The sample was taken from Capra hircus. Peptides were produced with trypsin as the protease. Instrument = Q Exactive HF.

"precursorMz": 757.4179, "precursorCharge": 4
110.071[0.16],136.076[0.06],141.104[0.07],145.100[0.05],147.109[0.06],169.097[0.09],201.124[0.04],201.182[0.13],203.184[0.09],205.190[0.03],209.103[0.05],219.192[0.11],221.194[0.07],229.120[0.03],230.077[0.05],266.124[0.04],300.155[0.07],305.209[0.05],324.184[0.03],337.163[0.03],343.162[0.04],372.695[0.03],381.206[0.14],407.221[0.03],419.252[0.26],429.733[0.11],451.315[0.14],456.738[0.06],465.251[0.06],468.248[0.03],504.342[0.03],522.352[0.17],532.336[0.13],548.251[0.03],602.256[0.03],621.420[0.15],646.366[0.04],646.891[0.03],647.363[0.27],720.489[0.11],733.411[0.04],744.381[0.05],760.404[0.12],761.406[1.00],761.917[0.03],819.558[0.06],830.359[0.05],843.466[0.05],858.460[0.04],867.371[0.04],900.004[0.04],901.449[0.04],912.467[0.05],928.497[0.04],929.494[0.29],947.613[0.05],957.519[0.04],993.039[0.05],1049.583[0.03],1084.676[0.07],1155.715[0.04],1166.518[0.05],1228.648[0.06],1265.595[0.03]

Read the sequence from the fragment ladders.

The precursor sits at m/z 757.4179 with charge 4+, so the neutral mass is 3025.642 Da.

Starting from water plus a proton (19.018), the y series reads from the C-terminus:
y1 451.315: +432.297 = K(+304.21)
y2 522.352: +71.037 = A
y3 621.420: +99.068 = V
y4 720.489: +99.069 = V
y5 819.558: +99.069 = V
y6 947.613: +128.055 = Q
y7 1084.676: +137.063 = H
y8 1155.715: +71.039 = A
How far from the last y ion to MH+? 1870.93 = a gap (residues unknown)

We read the b series from the N-terminus, starting from a proton (1.007):
b1 419.252: +418.245 = N with the terminal +304.21
b2 532.336: +113.084 = L/I
b3 647.363: +115.027 = D
b4 761.406: +114.043 = N
b5 858.460: +97.054 = P
b6 929.494: +71.034 = A
b 1228.648: +299.154 = tentatively L/I + W, order unknown

Across the two ladders, b 1228.648 to the complement of y 1155.715: 643.29 = a gap (residues unknown)

That gives (itraq8)-NLDNPA[gap 299.154][gap 643.29]AHQVVVAK(itraq8); these steps do not settle the rest. I and L are not distinguished.

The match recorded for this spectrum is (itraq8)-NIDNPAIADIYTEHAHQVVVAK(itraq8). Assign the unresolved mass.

299.154 = IAD (calculated 299.148)
643.29 = IYTEH (calculated 643.297)
The whole peptide comes to 3025.645 Da, against 3025.642 measured.

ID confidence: 99%
Annotated peaks:
imm. H: 110.07
imm. Y: 136.08
internal-PA: 169.10
internal-ID-CO: 201.12
internal-HA: 209.10
internal-ID: 229.12
internal-DN: 230.08
internal-HQ: 266.12
internal-IAD: 300.16
intact tag: 305.21
internal-AHQ: 337.16
internal-IDN: 343.16
b(1): 419.25
y(1): 451.32
a(2): 504.34
y(2): 522.35
b(2): 532.34
y(3): 621.42
y(9)++: 646.89
b(3): 647.36
y(4): 720.49
a(4): 733.41
b(4)-NH3: 744.38
b(4): 761.41
y(5): 819.56
y(12)++: 843.47
b(5): 858.46
y(13)++: 900.00
b(6)-NH3: 912.47
b(6): 929.49
y(6): 947.61
y(14)++: 957.52
y(15)++: 993.04
y(16)++: 1049.58
y(7): 1084.68
y(8): 1155.72
b(9): 1228.65